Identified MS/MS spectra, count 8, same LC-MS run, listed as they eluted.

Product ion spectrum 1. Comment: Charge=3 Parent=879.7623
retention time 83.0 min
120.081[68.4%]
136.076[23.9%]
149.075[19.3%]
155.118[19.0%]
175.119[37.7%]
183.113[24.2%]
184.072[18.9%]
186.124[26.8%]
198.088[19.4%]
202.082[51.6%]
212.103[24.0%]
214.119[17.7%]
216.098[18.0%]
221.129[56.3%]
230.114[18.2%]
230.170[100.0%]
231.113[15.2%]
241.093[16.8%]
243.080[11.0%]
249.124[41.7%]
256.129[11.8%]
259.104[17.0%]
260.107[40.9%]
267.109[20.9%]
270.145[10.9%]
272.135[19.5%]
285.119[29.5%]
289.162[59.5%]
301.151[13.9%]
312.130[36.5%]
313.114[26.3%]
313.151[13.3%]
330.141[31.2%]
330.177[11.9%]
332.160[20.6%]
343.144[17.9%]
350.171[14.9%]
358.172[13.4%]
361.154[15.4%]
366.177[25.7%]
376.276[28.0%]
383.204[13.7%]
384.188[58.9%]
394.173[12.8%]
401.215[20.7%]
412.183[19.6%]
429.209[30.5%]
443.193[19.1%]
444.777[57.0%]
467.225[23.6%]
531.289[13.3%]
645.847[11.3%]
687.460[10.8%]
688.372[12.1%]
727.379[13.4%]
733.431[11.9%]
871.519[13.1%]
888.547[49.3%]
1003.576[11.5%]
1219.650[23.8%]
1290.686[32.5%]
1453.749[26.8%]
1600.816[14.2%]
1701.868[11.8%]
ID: AGSNVMQTFTFYASEDK[+229.1629]LENR - 99%
Fragment ions: 120.081 -> imm(F), 136.076 -> imm(Y), 175.119 -> y1, 184.072 -> int. SN-H2O, 186.124 -> int. NV-CO, 198.088 -> b3-H2O, 202.082 -> int. SN, 212.103 -> int. QT-H2O, 214.119 -> int. NV, 216.098 -> b3, 221.129 -> int. TF-CO, 230.114 -> int. QT, 230.170 -> cleaved tag, 231.113 -> int. TF-H2O, 241.093 -> int. GSN-H2O, 249.124 -> int. TF, 259.104 -> int. GSN, 260.107 -> int. MQ, 272.135 -> y2-NH3, 289.162 -> y2, 301.151 -> int. SNV, 312.130 -> b4-H2O, 313.114 -> b4-NH3, 330.141 -> b4, 332.160 -> int. TFT-H2O, 343.144 -> int. MQT-H2O, 350.171 -> int. TFT, 358.172 -> int. GSNV, 361.154 -> int. MQT, 401.215 -> a5, 412.183 -> b5-NH3, 429.209 -> b5, 444.777 -> y5^2, 531.289 -> y4, 645.847 -> y9^2, 727.379 -> y10^2, 871.519 -> y5-NH3, 888.547 -> y5, 1003.576 -> y6, 1219.650 -> y8, 1290.686 -> y9, 1453.749 -> y10, 1600.816 -> y11, 1701.868 -> y12

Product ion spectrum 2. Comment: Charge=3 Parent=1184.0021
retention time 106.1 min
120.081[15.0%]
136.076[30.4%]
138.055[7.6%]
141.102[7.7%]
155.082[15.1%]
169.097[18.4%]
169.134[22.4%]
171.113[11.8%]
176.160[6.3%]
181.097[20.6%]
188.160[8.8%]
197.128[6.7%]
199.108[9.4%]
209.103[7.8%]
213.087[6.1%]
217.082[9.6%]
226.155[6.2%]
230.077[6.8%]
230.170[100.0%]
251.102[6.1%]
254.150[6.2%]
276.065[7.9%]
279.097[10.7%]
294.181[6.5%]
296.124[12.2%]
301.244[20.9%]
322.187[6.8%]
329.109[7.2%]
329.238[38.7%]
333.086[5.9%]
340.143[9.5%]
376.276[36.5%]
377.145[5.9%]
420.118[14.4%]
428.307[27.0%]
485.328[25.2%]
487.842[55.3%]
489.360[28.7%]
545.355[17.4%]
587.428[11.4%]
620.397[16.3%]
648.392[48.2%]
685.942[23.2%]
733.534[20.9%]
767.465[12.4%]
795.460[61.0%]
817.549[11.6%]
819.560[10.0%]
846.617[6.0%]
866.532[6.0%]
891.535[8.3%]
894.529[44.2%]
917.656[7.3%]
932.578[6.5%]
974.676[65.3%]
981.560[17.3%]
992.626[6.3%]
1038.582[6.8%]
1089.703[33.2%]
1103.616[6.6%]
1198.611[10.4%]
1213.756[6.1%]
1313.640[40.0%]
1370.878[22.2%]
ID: [+229.1629]-VVGYFVSGC[+57.0215]DPTIMGIGPVPAIN[+0.9840]GALK[+229.1629]K[+229.1629] with an M+1 precursor - 90%
Organism: Mus musculus
Fragment ions: 120.081 -> imm(F), 136.076 -> imm(Y), 141.102 -> int. PA-CO, 155.082 -> int. GP, 169.097 -> int. PA, 169.134 -> int. PV-CO, 171.113 -> int. GI, 181.097 -> int. PT-H2O, 197.128 -> int. PV, 199.108 -> int. PT, 213.087 -> int. DP, 230.170 -> cleaved tag, 254.150 -> int. GPV, 276.065 -> int. C[+57.0215]D, 294.181 -> int. PVP, 301.244 -> a1, 329.238 -> b1, 333.086 -> int. GC[+57.0215]D, 376.276 -> y1, 420.118 -> int. SGC[+57.0215]D, 428.307 -> b2, 485.328 -> b3, 487.842 -> y5^2, 545.355 -> y6^2, 620.397 -> a4, 648.392 -> b4, 685.942 -> y9^2, 733.534 -> y2, 767.465 -> a5, 795.460 -> b5, 846.617 -> y3, 866.532 -> a6, 894.529 -> b6, 917.656 -> y4, 974.676 -> y5, 981.560 -> b7, 1038.582 -> b8, 1089.703 -> y6, 1198.611 -> b9, 1313.640 -> b10, 1370.878 -> y9

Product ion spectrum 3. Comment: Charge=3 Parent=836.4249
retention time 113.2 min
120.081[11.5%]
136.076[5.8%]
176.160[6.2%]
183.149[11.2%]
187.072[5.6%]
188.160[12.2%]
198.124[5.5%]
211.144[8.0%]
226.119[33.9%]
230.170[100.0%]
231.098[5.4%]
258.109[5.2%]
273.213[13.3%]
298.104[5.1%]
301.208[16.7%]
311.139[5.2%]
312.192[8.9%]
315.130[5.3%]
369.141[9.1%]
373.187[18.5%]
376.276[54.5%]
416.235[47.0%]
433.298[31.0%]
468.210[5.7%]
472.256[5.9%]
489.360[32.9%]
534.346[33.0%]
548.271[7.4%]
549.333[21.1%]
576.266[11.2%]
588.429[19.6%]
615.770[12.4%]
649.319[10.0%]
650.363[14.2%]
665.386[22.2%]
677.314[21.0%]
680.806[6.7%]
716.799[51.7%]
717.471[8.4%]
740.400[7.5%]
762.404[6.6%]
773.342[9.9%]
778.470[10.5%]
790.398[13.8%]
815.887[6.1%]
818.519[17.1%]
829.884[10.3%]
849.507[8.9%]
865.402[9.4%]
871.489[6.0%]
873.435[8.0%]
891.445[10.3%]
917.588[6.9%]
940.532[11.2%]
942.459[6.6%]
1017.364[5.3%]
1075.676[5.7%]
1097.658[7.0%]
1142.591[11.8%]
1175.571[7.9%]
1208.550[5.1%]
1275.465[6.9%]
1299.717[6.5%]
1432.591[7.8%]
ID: [+229.1629]-ADC[+57.0215]TITMADSDLLALMTGK[+229.1629] with a sodium ion in place of a proton (+21.982 Da) (unlocalised) - 90%
Organism: Mus musculus
Fragment ions: 230.170 -> cleaved tag, 273.213 -> a1, 301.208 -> b1, 376.276 -> y1, 416.235 -> b2, 433.298 -> y2, 534.346 -> y3, 548.271 -> a3, 576.266 -> b3, 649.319 -> a4, 650.363 -> y10^2, 665.386 -> y4, 677.314 -> b4, 762.404 -> a5, 778.470 -> y5, 790.398 -> b5, 849.507 -> y6, 873.435 -> b6-H2O, 891.445 -> b6, 1075.676 -> y8, 1208.550 -> b9, 1299.717 -> y10, 1432.591 -> b11

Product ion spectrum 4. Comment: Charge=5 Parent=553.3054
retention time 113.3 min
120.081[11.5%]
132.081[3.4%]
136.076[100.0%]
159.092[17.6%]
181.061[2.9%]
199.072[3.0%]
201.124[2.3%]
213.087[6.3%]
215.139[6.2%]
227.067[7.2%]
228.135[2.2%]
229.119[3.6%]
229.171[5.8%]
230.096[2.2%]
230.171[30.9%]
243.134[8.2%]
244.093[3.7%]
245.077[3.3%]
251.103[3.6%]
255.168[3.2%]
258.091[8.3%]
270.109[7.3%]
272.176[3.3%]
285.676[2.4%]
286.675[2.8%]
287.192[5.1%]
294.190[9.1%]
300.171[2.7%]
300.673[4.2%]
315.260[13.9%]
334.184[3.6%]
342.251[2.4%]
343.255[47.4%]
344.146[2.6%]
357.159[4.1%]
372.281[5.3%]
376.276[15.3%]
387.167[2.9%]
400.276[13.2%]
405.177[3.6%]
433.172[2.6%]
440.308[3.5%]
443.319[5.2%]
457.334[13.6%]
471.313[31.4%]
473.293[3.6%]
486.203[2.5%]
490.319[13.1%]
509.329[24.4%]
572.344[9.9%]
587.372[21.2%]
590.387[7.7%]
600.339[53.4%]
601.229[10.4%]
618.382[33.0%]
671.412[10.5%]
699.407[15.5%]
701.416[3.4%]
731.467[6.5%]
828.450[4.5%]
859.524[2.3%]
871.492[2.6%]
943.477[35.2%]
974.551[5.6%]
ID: [+229.1629]-GLAFIQDPDGYWIEILNPNK[+229.1629] with an M+1 precursor - 99%
Organism: Mus musculus
Fragment ions: 120.081 -> imm(F), 136.076 -> imm(Y), 159.092 -> imm(W), 213.087 -> int. DP, 215.139 -> int. IE-CO, 228.135 -> int. LN, 230.171 -> cleaved tag, 243.134 -> int. IE, 244.093 -> int. QD, 270.109 -> int. PDG, 272.176 -> int. WI-CO, 285.676 -> y3-NH3^2, 287.192 -> b1, 294.190 -> y3^2, 300.171 -> int. WI, 372.281 -> a2, 376.276 -> y1, 400.276 -> b2, 433.172 -> int. PDGY, 443.319 -> a3, 471.313 -> b3, 473.293 -> y2-NH3, 490.319 -> y2, 587.372 -> y3, 590.387 -> a4, 618.382 -> b4, 701.416 -> y4, 731.467 -> b5, 859.524 -> b6, 943.477 -> y14-NH3^2, 974.551 -> b7

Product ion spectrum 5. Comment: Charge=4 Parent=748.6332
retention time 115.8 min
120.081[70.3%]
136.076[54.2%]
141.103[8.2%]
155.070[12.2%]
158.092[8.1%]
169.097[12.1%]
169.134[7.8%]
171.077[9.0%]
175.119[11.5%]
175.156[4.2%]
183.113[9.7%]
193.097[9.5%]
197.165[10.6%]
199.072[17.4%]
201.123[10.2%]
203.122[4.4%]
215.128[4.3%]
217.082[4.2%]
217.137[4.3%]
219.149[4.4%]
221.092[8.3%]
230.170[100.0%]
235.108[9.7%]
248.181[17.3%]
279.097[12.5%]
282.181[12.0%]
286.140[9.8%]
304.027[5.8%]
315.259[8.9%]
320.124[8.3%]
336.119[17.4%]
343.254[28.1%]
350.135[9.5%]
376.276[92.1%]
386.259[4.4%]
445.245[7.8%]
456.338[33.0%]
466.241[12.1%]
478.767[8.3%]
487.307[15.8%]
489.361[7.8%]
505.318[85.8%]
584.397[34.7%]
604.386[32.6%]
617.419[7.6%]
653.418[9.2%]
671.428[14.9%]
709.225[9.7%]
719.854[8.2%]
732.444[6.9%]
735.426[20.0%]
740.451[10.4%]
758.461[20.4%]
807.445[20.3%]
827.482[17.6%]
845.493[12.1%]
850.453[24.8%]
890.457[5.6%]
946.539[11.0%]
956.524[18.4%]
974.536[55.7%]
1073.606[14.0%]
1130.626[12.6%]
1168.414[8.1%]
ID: [+229.1629]-ILQSSSEVGYDAMLGDFVN[+0.9840]MVEK[+229.1629] - 98%
Organism: Mus musculus
Fragment ions: 120.081 -> imm(F), 136.076 -> imm(Y), 193.097 -> int. GY-CO, 199.072 -> int. SE-H2O, 217.082 -> int. SE, 221.092 -> int. GY, 230.170 -> cleaved tag, 279.097 -> int. YD, 286.140 -> int. EVG, 315.259 -> a1, 320.124 -> int. GDF, 336.119 -> int. GYD, 343.254 -> b1, 350.135 -> int. YDA, 376.276 -> y1, 456.338 -> b2, 487.307 -> y2-H2O, 505.318 -> y2, 584.397 -> b3, 604.386 -> y3, 653.418 -> b4-H2O, 671.428 -> b4, 735.426 -> y4, 740.451 -> b5-H2O, 758.461 -> b5, 827.482 -> b6-H2O, 845.493 -> b6, 850.453 -> y5, 946.539 -> a7, 956.524 -> b7-H2O, 974.536 -> b7, 1073.606 -> b8, 1130.626 -> b9

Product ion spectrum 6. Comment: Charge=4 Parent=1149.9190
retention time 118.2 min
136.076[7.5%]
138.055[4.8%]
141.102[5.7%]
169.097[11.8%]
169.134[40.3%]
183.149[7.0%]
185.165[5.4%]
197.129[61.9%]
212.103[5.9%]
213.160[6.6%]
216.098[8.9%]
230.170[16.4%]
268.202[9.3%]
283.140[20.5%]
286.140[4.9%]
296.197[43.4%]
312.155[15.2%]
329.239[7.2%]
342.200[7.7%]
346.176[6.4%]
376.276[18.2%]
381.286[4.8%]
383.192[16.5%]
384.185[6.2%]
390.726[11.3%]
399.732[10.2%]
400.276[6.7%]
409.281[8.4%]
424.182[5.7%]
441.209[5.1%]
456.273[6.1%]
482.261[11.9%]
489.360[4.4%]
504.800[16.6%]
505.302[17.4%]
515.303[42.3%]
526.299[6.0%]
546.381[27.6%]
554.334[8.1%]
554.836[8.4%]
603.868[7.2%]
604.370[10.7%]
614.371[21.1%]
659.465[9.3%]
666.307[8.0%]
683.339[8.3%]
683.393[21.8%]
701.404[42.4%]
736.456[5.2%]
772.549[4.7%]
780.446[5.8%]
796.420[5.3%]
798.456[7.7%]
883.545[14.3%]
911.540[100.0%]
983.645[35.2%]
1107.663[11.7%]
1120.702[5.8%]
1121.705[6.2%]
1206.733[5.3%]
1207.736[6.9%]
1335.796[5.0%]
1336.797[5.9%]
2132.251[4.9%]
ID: [+229.1629]-VADVSPIPVVLYSVPANTGLELPVDAVVTLSQHPNIIGLK[+229.1629] with an M+3 precursor - 85%
Organism: Mus musculus
Fragment ions: 136.076 -> imm(Y), 141.102 -> int. PA-CO, 169.097 -> int. PA, 169.134 -> int. PV-CO, 185.165 -> int. VL-CO, 197.129 -> int. PV, 212.103 -> int. PN, 213.160 -> int. VL, 216.098 -> int. NT, 230.170 -> cleaved tag, 283.140 -> int. PAN, 286.140 -> int. ADV, 296.197 -> int. PVV, 312.155 -> int. PVD, 329.239 -> b1, 376.276 -> y1, 383.192 -> int. PVDA, 384.185 -> int. PANT, 400.276 -> b2, 409.281 -> int. IPVV, 441.209 -> int. PANTG, 482.261 -> int. PVDAV, 489.360 -> y2, 515.303 -> b3, 546.381 -> y3, 614.371 -> b4, 659.465 -> y4, 683.393 -> b5-H2O, 701.404 -> b5, 772.549 -> y5, 780.446 -> b6-H2O, 798.456 -> b6, 883.545 -> a7, 911.540 -> b7, 983.645 -> y7, 1107.663 -> b9, 1120.702 -> y8, 1121.705 -> y8+i, 1206.733 -> b10, 1207.736 -> b10+i, 1335.796 -> y10, 1336.797 -> y10+i

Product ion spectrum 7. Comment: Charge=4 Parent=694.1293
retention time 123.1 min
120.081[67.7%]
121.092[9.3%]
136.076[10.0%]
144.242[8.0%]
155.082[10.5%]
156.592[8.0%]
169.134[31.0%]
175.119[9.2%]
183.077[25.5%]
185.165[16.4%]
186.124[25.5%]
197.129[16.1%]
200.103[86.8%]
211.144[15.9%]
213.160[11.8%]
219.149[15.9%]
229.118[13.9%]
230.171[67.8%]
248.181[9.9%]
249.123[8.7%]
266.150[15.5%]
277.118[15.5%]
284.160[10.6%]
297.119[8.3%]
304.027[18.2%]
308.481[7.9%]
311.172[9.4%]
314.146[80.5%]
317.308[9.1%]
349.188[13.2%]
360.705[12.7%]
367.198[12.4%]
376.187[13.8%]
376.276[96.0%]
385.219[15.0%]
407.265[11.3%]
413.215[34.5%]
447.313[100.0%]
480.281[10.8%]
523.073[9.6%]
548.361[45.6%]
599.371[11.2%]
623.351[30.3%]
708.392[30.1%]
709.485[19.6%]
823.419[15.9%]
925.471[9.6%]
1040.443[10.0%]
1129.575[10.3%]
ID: AQNVPLPVSTLVEFVIAATDC[+57.0215]TAK[+229.1629] - 90%
Organism: Mus musculus
Fragment ions: 120.081 -> imm(F), 169.134 -> int. VP-CO, 183.077 -> b2-NH3, 185.165 -> int. LV-CO, 197.129 -> int. VP, 200.103 -> b2, 211.144 -> int. PL, 213.160 -> int. LV, 229.118 -> int. VE, 230.171 -> cleaved tag, 249.123 -> int. EF-CO, 266.150 -> int. PVS-H2O, 277.118 -> int. EF, 284.160 -> int. PVS, 297.119 -> b3-NH3, 311.172 -> int. NVP, 314.146 -> b3, 376.187 -> int. VEF, 376.276 -> y1, 385.219 -> a4, 407.265 -> int. VPLP, 413.215 -> b4, 447.313 -> y2, 548.361 -> y3, 623.351 -> b6, 708.392 -> y4, 823.419 -> y5

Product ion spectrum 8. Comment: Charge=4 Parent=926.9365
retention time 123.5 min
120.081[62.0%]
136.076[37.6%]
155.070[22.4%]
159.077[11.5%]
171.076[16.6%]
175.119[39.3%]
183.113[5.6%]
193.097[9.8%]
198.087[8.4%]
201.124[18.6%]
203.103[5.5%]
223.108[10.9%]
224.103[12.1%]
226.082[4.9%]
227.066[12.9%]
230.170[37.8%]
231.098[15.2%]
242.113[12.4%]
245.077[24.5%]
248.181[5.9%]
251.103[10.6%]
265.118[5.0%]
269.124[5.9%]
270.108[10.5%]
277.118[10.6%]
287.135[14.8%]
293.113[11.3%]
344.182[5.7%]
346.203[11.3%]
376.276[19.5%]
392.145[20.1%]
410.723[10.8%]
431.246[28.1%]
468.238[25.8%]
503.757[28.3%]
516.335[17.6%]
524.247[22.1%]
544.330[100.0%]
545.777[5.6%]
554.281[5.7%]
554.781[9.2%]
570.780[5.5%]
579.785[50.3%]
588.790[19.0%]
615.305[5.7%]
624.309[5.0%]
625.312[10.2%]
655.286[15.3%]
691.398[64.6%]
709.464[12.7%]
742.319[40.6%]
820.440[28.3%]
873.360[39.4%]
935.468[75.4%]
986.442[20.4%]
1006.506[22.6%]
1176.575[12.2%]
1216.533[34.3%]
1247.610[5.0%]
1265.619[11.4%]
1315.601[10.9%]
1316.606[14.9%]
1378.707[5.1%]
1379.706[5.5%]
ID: [+229.1629]-SNLFEDATSALVTGQSYENMVTEIMSMGYER with an M+2 precursor - 95%
Organism: Mus musculus
Fragment ions: 120.081 -> imm(F), 136.076 -> imm(Y), 159.077 -> int. SA, 175.119 -> y1, 183.113 -> int. VT-H2O, 201.124 -> int. VT, 203.103 -> int. TE-CO, 223.108 -> int. SY-CO, 227.066 -> int. ED-H2O, 230.170 -> cleaved tag, 231.098 -> int. TE, 245.077 -> int. ED, 251.103 -> int. SY, 265.118 -> int. YE-CO, 277.118 -> int. FE, 287.135 -> y2-NH3, 293.113 -> int. YE, 344.182 -> int. TEI, 392.145 -> int. FED, 431.246 -> b2, 516.335 -> a3, 524.247 -> y4, 544.330 -> b3, 655.286 -> y5, 691.398 -> b4, 742.319 -> y6, 820.440 -> b5, 873.360 -> y7, 935.468 -> b6, 986.442 -> y8, 1006.506 -> b7, 1176.575 -> b9-H2O, 1216.533 -> y10, 1247.610 -> b10-H2O, 1265.619 -> b10, 1315.601 -> y11, 1316.606 -> y11+i, 1378.707 -> b11, 1379.706 -> b11+i

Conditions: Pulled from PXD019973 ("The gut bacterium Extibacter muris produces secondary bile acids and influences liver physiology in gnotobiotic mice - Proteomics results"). The sample was sourced from Mus musculus. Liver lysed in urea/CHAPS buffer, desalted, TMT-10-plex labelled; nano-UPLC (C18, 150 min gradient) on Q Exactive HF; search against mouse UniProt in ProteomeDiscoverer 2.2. enzyme=trypsin. Spectrometer: Q Exactive HF.